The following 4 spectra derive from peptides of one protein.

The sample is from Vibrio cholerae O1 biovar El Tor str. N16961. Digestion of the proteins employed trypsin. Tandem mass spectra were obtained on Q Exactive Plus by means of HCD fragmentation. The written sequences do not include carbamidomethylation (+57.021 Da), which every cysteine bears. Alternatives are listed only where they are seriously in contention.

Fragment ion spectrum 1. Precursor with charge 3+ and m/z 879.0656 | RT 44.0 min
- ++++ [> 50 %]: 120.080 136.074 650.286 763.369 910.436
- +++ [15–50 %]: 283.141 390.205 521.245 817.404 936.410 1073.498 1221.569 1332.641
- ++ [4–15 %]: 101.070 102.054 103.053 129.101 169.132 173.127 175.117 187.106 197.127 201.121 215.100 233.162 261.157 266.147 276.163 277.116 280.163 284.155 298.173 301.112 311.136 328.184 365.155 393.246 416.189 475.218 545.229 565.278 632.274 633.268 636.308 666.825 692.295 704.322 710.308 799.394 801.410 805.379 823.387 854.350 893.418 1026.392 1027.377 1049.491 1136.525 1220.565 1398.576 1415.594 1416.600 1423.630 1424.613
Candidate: GAGTFEFLYENGEFYFIEMNTR (almost certain)
Fragment assignments:
a_2+ 101.07
Imm-E 102.05
Imm-F 120.08
Imm-Y 136.07
y_1+ 175.12
int. FL-CO 233.16
int. FL 261.16
y_2+ 276.16
int. FE 277.12
int. FY-CO 283.14
int. ENG 301.11
int. FY 311.14
y_3+ 390.21
b_5-H2O+ 416.19
y_4+ 521.25
b_6-H2O+ 545.23
y_5-H2O+ 632.27
y_5+ 650.29
b_7-H2O+ 692.30
b_7+ 710.31
y_6+ 763.37
b_8-H2O+ 805.38
b_8+ 823.39
y_7+ 910.44
y_8+ 1073.50
y_9+ 1220.57
y_9+ iso1 1221.57
b_13-NH3+ 1398.58
b_13+ 1415.59

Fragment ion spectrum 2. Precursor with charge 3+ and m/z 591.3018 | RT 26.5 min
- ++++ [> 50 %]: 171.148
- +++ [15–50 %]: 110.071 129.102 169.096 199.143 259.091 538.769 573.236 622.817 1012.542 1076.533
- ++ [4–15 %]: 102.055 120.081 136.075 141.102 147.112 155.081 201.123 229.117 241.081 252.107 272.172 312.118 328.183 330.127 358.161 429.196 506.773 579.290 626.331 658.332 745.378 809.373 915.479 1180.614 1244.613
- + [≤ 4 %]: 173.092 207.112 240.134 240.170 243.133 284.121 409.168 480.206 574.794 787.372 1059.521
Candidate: VVEEAPAPGITEEM[+15.9949]RK (almost certain)
Fragment assignments:
Imm-E 102.06
y_1-H2O+ 129.10
int. AP-CO 141.10
y_1+ 147.11
int. PG 155.08
int. AP 169.10
a_2+ 171.15
b_2+ 199.14
int. VE-CO 201.12
int. VE 229.12
int. APA 240.13
int. EE-H2O 241.08
int. EE 259.09
int. EEA-H2O 312.12
b_3+ 328.18
int. EEA 330.13
int. VEE 358.16
int. VEEA 429.20
y_9-CH4SO++ 506.77
y_9++ 538.77
y_4+ 579.29
y_11++ 622.82
y_12-CH4SO++ 626.33
y_12++ 658.33
y_6-CH4SO+ 745.38
y_14++ 787.37
y_6+ 809.37
y_8-CH4SO+ 915.48
y_9-NH3+ 1059.52
y_9+ 1076.53
y_11+ 1244.61

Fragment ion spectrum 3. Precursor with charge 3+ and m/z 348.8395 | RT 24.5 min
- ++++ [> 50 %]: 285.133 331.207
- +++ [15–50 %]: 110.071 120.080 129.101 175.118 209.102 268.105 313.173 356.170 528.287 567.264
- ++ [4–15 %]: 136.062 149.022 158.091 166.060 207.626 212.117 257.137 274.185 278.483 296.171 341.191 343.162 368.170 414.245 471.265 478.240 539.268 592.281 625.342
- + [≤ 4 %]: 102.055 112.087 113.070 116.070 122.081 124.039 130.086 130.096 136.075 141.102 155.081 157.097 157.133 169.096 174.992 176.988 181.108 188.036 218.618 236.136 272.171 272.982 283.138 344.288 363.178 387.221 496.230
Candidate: FHAPGGM[+15.9949]GVR (almost certain)
Fragment assignments:
Imm-H 110.07
Imm-R-NH3 112.09
Imm-F 120.08
int. GV-CO 129.10
int. AP-CO 141.10
int. PG 155.08
int. GV 157.10
y_1-NH3+ 158.09
int. AP 169.10
y_1+ 175.12
int. HA-CO 181.11
int. HA 209.10
a_2+ 257.14
y_2+ 274.19
int. APGG 283.14
b_2+ 285.13
y_3+ 331.21
precursor-NH3+++ 343.16
b_3+ 356.17
int. HAPG 363.18
y_4-CH4SO+ 414.25
y_5-CH4SO+ 471.27
y_4+ 478.24
y_6-CH4SO+ 528.29
a_6+ 539.27
b_6+ 567.26
y_6+ 592.28
y_7-CH4SO+ 625.34

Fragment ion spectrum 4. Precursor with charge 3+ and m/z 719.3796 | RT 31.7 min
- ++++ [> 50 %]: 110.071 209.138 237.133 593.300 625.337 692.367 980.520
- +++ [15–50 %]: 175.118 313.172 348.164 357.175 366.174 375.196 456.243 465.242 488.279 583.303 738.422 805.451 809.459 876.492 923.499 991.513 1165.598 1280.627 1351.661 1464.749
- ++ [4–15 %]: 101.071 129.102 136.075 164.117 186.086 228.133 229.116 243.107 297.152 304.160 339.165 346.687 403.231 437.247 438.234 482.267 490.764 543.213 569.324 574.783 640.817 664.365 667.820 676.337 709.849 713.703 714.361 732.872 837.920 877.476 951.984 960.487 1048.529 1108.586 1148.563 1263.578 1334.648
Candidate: HVEVQVIADGQGNAIHLAER (almost certain)
Fragment assignments:
Imm-Q 101.07
Imm-H 110.07
y_1+ 175.12
int. GQ 186.09
a_2+ 209.14
int. VQ 228.13
int. VE 229.12
b_2+ 237.13
int. GQG 243.11
b_5++ 297.15
y_2+ 304.16
y_5++ 313.17
int. EVQ-H2O 339.17
b_6++ 346.69
b_3-H2O+ 348.16
int. EVQ 357.18
b_3+ 366.17
y_3+ 375.20
b_7++ 403.23
a_4+ 437.25
int. VEVQ 456.24
b_4+ 465.24
y_4+ 488.28
y_9++ 490.76
y_11++ 583.30
b_5+ 593.30
y_5+ 625.34
y_12++ 640.82
y_13-NH3++ 667.82
y_13++ 676.34
b_6+ 692.37
b_14++ 709.85
precursor-NH3+++ 713.70
y_14++ 732.87
y_6+ 738.42
b_7+ 805.45
y_7+ 809.46
y_16-NH3++ 837.92
b_8+ 876.49
y_8+ 923.50
y_18-NH3++ 951.98
y_18++ 960.49
y_9+ 980.52
b_9+ 991.51
b_10+ 1048.53
y_10+ 1108.59
y_11-NH3+ 1148.56
y_11+ 1165.60
y_12+ 1280.63
y_13+ 1351.66
y_14+ 1464.75

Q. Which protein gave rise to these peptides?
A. Biotin carboxylase (VC_0295, Q9KV62).

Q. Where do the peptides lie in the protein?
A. HVEVQVIADGQGNAIHLAER (209-228), VVEEAPAPGITEEMRK (239-254), GAGTFEFLYENGEFYFIEMNTR (271-292), FHAPGGMGVR (357-366).

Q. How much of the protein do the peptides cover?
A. 68 of 447 residues (15%).